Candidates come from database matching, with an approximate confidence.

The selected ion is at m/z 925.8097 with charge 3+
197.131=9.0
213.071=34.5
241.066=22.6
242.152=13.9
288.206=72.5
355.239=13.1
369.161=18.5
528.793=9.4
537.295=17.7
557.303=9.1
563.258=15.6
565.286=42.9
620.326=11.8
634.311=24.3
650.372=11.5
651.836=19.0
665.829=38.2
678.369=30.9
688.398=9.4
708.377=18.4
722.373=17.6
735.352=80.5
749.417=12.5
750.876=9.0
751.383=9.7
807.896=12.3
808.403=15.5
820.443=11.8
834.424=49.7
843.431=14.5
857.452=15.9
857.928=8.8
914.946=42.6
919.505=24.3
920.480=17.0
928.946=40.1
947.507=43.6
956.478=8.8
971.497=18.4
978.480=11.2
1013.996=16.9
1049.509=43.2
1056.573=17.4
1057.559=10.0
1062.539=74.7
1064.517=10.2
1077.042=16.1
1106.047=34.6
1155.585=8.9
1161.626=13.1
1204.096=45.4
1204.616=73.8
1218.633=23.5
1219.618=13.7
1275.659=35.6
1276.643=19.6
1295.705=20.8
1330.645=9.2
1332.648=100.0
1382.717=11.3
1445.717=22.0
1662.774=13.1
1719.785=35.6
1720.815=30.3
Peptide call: C[+39.9949]PKPVIAAVHGGC[+57.0215]IGGGVDLVTAC[+57.0215]DIR
Confidence: 75%
Precursor neutral mass: 2774.407 Da
Assigned peaks: 197.131 is int PV; 213.071 is a2; 241.066 is b2; 242.152 is int AAV; 288.206 is y2; 355.239 is int VIAA; 369.161 is b3; 528.793 is b10++; 557.303 is b11++; 563.258 is y4; 565.286 is b5; 634.311 is y5; 650.372 is a6; 665.829 is b13++; 678.369 is b6; 722.373 is b14++; 735.352 is y6; 749.417 is b7; 750.876 is b15++; 751.383 is b15++ isotope; 807.896 is b17++; 808.403 is b17++ isotope; 820.443 is b8; 834.424 is y7; 857.452 is b18++; 914.946 is b19++; 919.505 is b9; 928.946 is y18++; 947.507 is y8; 971.497 is b20++; 978.480 is y19++; 1013.996 is y20++; 1049.509 is y21++; 1056.573 is b10; 1062.539 is y9; 1106.047 is y22++; 1155.585 is y23++; 1204.096 is y24++; 1218.633 is y11; 1275.659 is y12; 1330.645 is b13; 1332.648 is y13; 1445.717 is y14; 1662.774 is y16; 1719.785 is y17

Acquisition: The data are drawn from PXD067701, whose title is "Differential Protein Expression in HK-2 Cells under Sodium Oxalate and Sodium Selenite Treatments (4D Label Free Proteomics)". The sample material stems from Homo sapiens. Experimental condition: strain: HK-2; material: cells. Peptides were produced with trypsin as the protease. MS/MS on Q Exactive, fragmentation by HCD.